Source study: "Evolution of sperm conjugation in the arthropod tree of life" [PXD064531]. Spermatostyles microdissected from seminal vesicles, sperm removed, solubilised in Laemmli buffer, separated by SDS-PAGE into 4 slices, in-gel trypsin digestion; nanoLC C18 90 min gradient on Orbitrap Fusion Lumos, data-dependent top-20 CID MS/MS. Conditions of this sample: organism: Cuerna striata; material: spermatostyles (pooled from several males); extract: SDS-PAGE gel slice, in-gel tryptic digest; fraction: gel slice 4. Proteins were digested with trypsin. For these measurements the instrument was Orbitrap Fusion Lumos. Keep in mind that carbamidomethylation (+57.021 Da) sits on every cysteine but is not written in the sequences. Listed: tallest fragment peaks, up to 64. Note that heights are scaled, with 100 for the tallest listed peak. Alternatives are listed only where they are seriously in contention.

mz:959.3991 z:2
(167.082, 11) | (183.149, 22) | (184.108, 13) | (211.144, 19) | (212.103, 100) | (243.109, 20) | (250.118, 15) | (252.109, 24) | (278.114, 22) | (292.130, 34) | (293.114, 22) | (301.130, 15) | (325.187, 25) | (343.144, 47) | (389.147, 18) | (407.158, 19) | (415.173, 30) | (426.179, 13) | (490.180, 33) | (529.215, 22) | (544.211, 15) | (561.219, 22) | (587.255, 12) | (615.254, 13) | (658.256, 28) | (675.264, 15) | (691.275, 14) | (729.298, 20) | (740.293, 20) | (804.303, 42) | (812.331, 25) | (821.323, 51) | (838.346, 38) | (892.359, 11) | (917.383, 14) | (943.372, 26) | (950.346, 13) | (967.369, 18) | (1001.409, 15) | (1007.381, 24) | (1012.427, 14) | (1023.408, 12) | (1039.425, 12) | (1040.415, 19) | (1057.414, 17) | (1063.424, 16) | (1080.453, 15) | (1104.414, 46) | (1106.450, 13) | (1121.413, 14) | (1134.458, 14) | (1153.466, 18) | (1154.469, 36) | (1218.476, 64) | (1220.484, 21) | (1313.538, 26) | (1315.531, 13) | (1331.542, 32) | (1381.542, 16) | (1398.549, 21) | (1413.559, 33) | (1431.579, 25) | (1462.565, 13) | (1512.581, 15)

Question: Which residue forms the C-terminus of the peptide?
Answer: Tyrosine (Y)

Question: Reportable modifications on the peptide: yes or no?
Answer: Yes. Reportable: oxidation on M5.

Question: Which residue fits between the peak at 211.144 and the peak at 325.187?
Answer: gap=114.043; residue=asparagine (N); residue mass=114.043

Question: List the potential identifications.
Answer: IPNMM[+15.9949]ANEYHNYNQY - very high, 98%

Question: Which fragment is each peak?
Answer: a2 (183.149), b2 (211.144), y2-H2O (292.130), y2-NH3 (293.114), b3 (325.187), int. PNM (343.144), y3-NH3 (407.158), int. YHN (415.173), int. PNMM[+15.9949] (490.180), int. HNYN (529.215), int. NEYH (544.211), int. PNMM[+15.9949]A (561.219), y6-NH3 (821.323), y6 (838.346), b8 (917.383), y7 (1001.409), b9-NH3 (1063.424), b9 (1080.453), b11-H2O (1313.538), y10 (1315.531), b11 (1331.542), y11 (1462.565)

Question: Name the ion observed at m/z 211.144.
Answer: For m/z 211.144, the assignment is b2: the first 2 residues (IP), charge 1+.